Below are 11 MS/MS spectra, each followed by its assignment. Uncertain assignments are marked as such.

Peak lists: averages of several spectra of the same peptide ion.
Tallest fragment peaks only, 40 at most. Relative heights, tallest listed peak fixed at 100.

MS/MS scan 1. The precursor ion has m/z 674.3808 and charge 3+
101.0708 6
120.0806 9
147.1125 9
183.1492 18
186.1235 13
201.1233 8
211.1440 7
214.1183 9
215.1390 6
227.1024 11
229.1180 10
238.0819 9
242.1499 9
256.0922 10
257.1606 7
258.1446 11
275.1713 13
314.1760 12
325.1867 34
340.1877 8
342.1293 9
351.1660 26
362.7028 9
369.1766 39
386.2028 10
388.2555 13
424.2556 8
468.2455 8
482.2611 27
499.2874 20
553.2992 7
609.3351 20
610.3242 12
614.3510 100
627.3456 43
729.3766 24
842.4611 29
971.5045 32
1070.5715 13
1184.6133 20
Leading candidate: NKSLLAPLNVELDPEIQK
Est. probability: 0.99
Residues the ladder does not order: N1-L8, P14-E15
Marked peaks: 101.0708 = immonium Q; 147.1125 = y1+; 183.1492 = int. PL-CO; 186.1235 = int. NV-CO; 201.1233 = int. SL; 211.1440 = int. PL; 214.1183 = int. NV; 227.1024 = int. PE; 229.1180 = int. VE; 242.1499 = int. IQ; 257.1606 = y2-H2O+; 258.1446 = y2-NH3+; 275.1713 = y2+; 325.1867 = int. PLN; 340.1877 = int. PEI; 342.1293 = int. DPE; 388.2555 = y3+; 424.2556 = int. PLNV; 468.2455 = int. PEIQ; 499.2874 = y4-H2O+; 553.2992 = int. PLNVE; 614.3510 = y5+; 729.3766 = y6+; 842.4611 = y7+; 971.5045 = y8+; 1070.5715 = y9+; 1184.6133 = y10+

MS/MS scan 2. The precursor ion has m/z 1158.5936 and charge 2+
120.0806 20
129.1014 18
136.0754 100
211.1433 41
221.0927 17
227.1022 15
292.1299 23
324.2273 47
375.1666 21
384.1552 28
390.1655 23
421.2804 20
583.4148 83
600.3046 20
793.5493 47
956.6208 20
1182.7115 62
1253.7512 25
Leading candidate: YGYATTADGYAPEYPLPLIIK
Est. probability: 0.90
Protein: Desmocollin-1 (DSC1, Q08554)
Residues the ladder does not order: Y1-G2, A4-Y10, P12-E13, P15-L16, P17-K21
Marked peaks: 129.1014 = y1-H2O+; 136.0754 = immonium Y; 211.1433 = int. PL; 221.0927 = b2+; 227.1022 = int. PE; 292.1299 = int. GYA; 324.2273 = int. LPL; 384.1552 = b3+; 390.1655 = int. PEY; 421.2804 = int. PLPL; 583.4148 = y5+; 600.3046 = int. PEYPL; 793.5493 = y7+; 956.6208 = y8+; 1182.7115 = y10+; 1253.7512 = y11+

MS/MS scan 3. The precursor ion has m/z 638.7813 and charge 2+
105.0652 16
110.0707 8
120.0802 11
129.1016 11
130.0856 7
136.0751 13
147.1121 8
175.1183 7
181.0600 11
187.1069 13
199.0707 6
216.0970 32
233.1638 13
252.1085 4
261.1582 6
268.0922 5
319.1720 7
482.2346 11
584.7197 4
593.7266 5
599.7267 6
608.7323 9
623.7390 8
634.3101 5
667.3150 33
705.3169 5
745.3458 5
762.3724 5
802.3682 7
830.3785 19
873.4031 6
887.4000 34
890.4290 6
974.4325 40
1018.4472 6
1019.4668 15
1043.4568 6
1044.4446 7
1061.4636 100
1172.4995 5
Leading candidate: SQSSGYGQYGSR
Est. probability: 0.99
Protein: Filaggrin-2 (FLG2, Q5D862)
Residues the ladder does not order: S1-Q2, G7-Q8, G10-S11
Marked peaks: 136.0751 = immonium Y; 175.1183 = y1+; 199.0707 = b2-NH3+; 216.0970 = b2+; 319.1720 = y3+; 482.2346 = y4+; 667.3150 = y6+; 830.3785 = y7+; 887.4000 = y8+; 974.4325 = y9+; 1043.4568 = y10-H2O+; 1044.4446 = y10-NH3+; 1061.4636 = y10+; 1172.4995 = y11-NH3+

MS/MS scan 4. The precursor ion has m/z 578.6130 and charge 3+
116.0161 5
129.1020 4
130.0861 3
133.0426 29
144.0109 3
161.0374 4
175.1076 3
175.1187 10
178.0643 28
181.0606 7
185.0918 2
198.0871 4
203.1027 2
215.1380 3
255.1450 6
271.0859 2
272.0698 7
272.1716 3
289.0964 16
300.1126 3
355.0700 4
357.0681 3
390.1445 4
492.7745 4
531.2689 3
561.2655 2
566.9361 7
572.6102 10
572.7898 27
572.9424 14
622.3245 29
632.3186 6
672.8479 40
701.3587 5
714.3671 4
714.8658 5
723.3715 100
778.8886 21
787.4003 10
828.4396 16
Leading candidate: C(cam)QTTVC(cam)RPVTC(cam)VPR
Est. probability: 0.99
Residues the ladder does not order: P8-V9, C11-V12
Marked peaks: 133.0426 = a1+; 175.1076 = int. TT-CO; 175.1187 = y1+; 185.0918 = int. TT-H2O; 203.1027 = int. TT; 255.1450 = y2-NH3+; 271.0859 = b2-H2O+; 272.0698 = b2-NH3+; 272.1716 = y2+; 289.0964 = b2+; 390.1445 = b3+; 492.7745 = y8++; 531.2689 = y4+; 572.6102 = p-H2O+++; 572.7898 = y9++; 572.9424 = p-NH3+++; 622.3245 = y10++; 632.3186 = y5+; 672.8479 = y11++; 714.3671 = y6-NH3+; 723.3715 = y12++; 778.8886 = y13-NH3++; 787.4003 = y13++; 828.4396 = y7+

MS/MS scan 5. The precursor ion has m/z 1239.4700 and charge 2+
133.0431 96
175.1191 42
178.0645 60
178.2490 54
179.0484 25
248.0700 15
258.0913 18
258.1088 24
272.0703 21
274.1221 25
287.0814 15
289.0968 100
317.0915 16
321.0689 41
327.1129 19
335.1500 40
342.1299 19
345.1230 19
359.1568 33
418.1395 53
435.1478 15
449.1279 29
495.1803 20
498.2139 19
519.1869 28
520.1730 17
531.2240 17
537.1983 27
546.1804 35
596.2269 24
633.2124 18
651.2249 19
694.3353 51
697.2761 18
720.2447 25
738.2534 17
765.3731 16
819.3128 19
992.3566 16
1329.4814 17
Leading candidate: VC(cam)C(cam)QPTC(cam)SRPSC(cam)C(cam)QTTC(cam)C(cam)R
Est. probability: 0.90
Protein: Keratin-associated protein 4-9 (KRTAP4-9, Q9BYQ8)
Residues the ladder does not order: V1-R9, P10-Q14
Marked peaks: 133.0431 = immonium C(cam); 175.1191 = y1+; 335.1500 = y2+; 495.1803 = y3+; 596.2269 = y4+; 697.2761 = y5+; 1329.4814 = y10+

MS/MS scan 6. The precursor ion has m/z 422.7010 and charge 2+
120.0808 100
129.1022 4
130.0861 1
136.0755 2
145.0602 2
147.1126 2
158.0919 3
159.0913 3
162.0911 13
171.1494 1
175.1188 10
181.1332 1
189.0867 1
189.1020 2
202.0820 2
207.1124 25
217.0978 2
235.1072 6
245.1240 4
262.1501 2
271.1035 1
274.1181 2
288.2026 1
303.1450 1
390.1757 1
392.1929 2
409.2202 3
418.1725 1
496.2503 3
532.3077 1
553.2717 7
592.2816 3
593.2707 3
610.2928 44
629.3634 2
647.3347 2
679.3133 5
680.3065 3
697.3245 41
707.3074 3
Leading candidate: FSGGSFSR
Est. probability: 0.99
Protein: Keratin, type I cytoskeletal 10 (KRT10, P13645)
Residues the ladder does not order: none
Marked peaks: 120.0808 = immonium F; 145.0602 = int. SG; 158.0919 = y1-NH3+; 175.1188 = y1+; 202.0820 = int. SGG; 207.1124 = a2+; 217.0978 = b2-H2O+; 235.1072 = b2+; 245.1240 = y2-NH3+; 262.1501 = y2+; 274.1181 = b3-H2O+; 392.1929 = y3-NH3+; 409.2202 = y3+; 418.1725 = b5-H2O+; 496.2503 = y4+; 553.2717 = y5+; 592.2816 = y6-H2O+; 593.2707 = y6-NH3+; 610.2928 = y6+; 679.3133 = y7-H2O+; 680.3065 = y7-H2O+ isotope; 697.3245 = y7+

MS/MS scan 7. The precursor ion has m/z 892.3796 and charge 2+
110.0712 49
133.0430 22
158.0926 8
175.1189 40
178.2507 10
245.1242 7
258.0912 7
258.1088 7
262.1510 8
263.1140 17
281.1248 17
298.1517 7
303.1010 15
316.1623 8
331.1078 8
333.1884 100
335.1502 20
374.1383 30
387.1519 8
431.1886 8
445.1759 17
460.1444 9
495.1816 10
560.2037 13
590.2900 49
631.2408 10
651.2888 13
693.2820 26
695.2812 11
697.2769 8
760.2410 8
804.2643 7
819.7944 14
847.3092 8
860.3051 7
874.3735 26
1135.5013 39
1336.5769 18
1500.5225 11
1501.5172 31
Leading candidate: TSC(cam)VSNPC(cam)QVTC(cam)SRQ
Est. probability: 0.60
Marked peaks: 133.0430 = immonium C(cam); 331.1078 = b3-H2O+; 431.1886 = y7-NH3++; 631.2408 = b6-H2O+; 651.2888 = y5+; 1135.5013 = y9+; 1336.5769 = y11+

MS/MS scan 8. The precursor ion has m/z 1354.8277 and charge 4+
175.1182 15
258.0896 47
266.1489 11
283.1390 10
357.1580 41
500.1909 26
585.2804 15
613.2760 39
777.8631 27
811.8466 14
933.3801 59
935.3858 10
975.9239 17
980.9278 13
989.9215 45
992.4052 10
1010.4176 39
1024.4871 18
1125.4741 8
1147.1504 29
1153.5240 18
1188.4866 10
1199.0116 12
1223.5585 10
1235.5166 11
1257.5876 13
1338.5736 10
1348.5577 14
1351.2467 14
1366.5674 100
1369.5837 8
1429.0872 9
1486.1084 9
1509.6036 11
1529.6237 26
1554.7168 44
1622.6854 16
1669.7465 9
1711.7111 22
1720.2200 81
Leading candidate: PC(cam)VPPSC(cam)HGC(cam)TLPGAC(cam)NIPANVSNC(cam)NWFC(cam)EGSFNGSEKETMQFLNDR
Est. probability: 0.90
Protein: Keratin, type I cuticular Ha3-I (KRT33A, O76009)
Residues the ladder does not order: P1-C2, S6-H8, C10-L12, P13-N17, P19-N34, G35-K38, T40-D46
Marked peaks: 175.1182 = y1+; 258.0896 = b2+; 283.1390 = int. PAN; 357.1580 = b3+; 500.1909 = int. PGAC(cam)N; 613.2760 = int. PGAC(cam)NI; 777.8631 = y13++; 933.3801 = b17++; 935.3858 = b8+; 989.9215 = b18++; 992.4052 = b9+; 1024.4871 = y8+; 1153.5240 = y9+; 1338.5736 = a12+; 1366.5674 = b12+; 1554.7168 = y13+; 1622.6854 = y42+++

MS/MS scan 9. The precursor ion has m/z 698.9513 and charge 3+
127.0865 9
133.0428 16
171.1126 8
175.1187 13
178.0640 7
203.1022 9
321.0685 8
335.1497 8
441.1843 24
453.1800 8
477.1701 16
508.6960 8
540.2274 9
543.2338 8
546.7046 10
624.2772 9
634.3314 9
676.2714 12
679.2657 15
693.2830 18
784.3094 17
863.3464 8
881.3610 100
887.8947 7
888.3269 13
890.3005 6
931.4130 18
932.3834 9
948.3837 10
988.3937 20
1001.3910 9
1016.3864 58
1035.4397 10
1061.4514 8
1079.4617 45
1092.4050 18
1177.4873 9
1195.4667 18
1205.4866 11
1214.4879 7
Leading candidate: C(cam)C(cam)RPPC(cam)GQPTPC(cam)STTC(cam)R
Est. probability: 0.99
Residues the ladder does not order: P4-G7, P9-T10, S13-T15
Marked peaks: 133.0428 = a1+; 175.1187 = y1+; 203.1022 = int. TT; 321.0685 = b2+; 335.1497 = y2+; 441.1843 = y7++; 477.1701 = b3+; 508.6960 = b8++; 540.2274 = y14+++; 624.2772 = y5+; 693.2830 = p-NH3+++; 784.3094 = y6+; 863.3464 = y7-H2O+; 881.3610 = y7+; 887.8947 = y15++; 888.3269 = b7+; 988.3937 = a8+; 1016.3864 = b8+; 1061.4514 = y9-H2O+; 1079.4617 = y9+; 1214.4879 = b10+

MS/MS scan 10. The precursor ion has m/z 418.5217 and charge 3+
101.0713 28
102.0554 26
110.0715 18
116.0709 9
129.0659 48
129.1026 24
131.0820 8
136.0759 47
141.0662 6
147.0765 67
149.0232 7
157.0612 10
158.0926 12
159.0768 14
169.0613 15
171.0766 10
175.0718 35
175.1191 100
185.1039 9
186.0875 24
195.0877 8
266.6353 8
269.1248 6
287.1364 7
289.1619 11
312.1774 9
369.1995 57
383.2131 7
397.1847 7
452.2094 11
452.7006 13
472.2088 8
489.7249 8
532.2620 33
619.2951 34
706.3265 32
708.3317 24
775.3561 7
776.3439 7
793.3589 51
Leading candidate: SSTGQSSSYGHR
Est. probability: 0.99
Protein: Hornerin (HRNR, Q86YZ3)
Residues the ladder does not order: G4-Q5
Marked peaks: 101.0713 = immonium Q; 110.0715 = immonium H; 131.0820 = int. TG-CO; 136.0759 = immonium Y; 141.0662 = int. TG-H2O; 147.0765 = a2+; 157.0612 = b2-H2O+; 158.0926 = y1-NH3+; 159.0768 = int. TG; 175.0718 = b2+; 175.1191 = y1+; 185.1039 = y3++; 186.0875 = int. GQ; 195.0877 = int. GH; 266.6353 = y4++; 269.1248 = int. TGQ-H2O; 287.1364 = int. TGQ; 312.1774 = y2+; 369.1995 = y3+; 397.1847 = y7++; 452.2094 = y8-H2O++; 452.7006 = y8-NH3++; 489.7249 = y9++; 532.2620 = y4+; 619.2951 = y5+; 706.3265 = y6+; 775.3561 = y7-H2O+; 793.3589 = y7+

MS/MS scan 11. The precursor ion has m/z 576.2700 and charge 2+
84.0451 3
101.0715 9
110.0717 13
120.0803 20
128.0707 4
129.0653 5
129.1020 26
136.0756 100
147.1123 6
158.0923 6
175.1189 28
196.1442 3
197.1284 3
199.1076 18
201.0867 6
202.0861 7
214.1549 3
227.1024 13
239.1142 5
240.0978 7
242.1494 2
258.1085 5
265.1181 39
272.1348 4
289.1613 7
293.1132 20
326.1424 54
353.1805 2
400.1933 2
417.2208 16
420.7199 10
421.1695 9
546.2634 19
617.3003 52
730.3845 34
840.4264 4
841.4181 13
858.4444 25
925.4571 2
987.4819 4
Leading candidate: YEELAEQNR
Est. probability: 0.99
Protein: Keratin, type I cytoskeletal 24 (KRT24, Q2M2I5)
Residues the ladder does not order: Y1-E2
Marked peaks: 84.0451 = immonium E-H2O; 101.0715 = immonium Q; 136.0756 = immonium Y; 158.0923 = y1-NH3+; 175.1189 = y1+; 201.0867 = int. AE; 240.0978 = int. EQ-H2O; 258.1085 = int. EQ; 265.1181 = a2+; 272.1348 = y2-NH3+; 289.1613 = y2+; 293.1132 = b2+; 400.1933 = y3-NH3+; 417.2208 = y3+; 546.2634 = y4+; 617.3003 = y5+; 730.3845 = y6+; 841.4181 = y7-H2O+

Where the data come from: The sample was taken from Homo sapiens. The fragmentation method was HCD.